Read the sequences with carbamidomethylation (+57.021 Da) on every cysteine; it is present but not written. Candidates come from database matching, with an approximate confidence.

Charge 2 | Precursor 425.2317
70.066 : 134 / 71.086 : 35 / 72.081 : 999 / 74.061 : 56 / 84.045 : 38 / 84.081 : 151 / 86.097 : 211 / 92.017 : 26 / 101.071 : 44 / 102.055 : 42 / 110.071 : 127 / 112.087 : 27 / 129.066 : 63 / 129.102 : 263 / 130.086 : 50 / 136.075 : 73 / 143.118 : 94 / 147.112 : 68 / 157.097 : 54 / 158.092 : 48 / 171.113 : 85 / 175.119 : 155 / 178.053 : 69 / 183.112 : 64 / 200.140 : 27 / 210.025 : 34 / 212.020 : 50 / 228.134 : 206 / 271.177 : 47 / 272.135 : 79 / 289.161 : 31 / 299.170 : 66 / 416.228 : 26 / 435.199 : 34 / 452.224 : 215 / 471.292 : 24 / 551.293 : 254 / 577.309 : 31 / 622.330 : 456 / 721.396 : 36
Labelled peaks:
| m/z | ion |
|---|---|
| 175.119 | y1 |
| 289.161 | y2 |
| 452.224 | y3 |
| 551.293 | y4 |
| 622.330 | y5 |
| 721.396 | y6 |
| 129.066 | b2 |
| 228.134 | b3 |
| 299.170 | b4 |
| 158.092 | y1-NH3 |
| 272.135 | y2-NH3 |
| 435.199 | y3-NH3 |
| 101.071 | a2 |
| 200.140 | a3 |
| 271.177 | a4 |
| 416.228 | p-H2O++ |
| 129.102 | GV-CO internal |
| 143.118 | VA-CO internal |
| 157.097 | GV internal |
| 171.113 | VA internal |
| 72.081 | imm. V |
| 112.087 | imm. R-NH3 |
| 136.075 | imm. Y |
Candidate peptides:
  AGVAVYNR (99%)
Monoisotopic mass: 848.4505 Da
Error: -1.9 ppm
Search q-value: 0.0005
Precursor neutral mass: 848.449 Da

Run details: This sample is of Nicotiana benthamiana origin. Transient expression in N. benthamiana leaves; anti-HA and/or anti-FLAG immunoprecipitation; eluted proteins trypsin digested; nanoLC-ESI-MS/MS on Q Exactive Plus. The sample: material: leaves; extract: immunoprecipitation. Proteins were cut into peptides with trypsin.